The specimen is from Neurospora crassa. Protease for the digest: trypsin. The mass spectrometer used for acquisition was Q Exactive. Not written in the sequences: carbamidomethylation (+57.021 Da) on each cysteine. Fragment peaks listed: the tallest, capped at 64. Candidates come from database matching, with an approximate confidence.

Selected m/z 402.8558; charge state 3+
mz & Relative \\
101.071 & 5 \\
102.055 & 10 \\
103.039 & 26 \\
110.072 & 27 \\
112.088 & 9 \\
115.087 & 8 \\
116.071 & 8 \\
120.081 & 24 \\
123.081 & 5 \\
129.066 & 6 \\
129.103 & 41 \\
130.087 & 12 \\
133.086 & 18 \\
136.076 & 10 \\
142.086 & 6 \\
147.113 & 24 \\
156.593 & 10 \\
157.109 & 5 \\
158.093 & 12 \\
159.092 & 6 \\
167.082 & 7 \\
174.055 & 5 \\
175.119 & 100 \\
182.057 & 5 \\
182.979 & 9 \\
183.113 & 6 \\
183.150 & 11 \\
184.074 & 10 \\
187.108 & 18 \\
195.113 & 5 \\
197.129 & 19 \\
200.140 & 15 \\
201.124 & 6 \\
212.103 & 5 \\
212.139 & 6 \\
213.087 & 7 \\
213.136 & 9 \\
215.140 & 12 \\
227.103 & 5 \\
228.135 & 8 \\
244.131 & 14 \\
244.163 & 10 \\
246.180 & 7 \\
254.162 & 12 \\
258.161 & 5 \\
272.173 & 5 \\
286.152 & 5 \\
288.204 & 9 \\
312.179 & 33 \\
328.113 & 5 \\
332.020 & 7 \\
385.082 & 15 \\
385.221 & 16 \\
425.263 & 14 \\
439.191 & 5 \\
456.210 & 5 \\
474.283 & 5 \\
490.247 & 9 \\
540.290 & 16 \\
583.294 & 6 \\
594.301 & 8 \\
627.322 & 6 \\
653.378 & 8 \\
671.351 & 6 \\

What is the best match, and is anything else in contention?
KDT[+79.9663]EIDIHR (confidence 0.99)

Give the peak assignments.
175.119 -> y1; 312.179 -> y2; 156.593 -> y2++; 425.263 -> y3; 213.136 -> y3++; 540.290 -> y4; 653.378 -> y5; 244.131 -> b2; 157.109 -> y1-H2O; 158.093 -> y1-NH3; 227.103 -> b2-NH3; 456.210 -> b4-H3PO4; 439.191 -> b7-H2O++; 102.055 -> immonium E; 110.072 -> immonium H; 112.088 -> immonium R-NH3

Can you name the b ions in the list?
b2.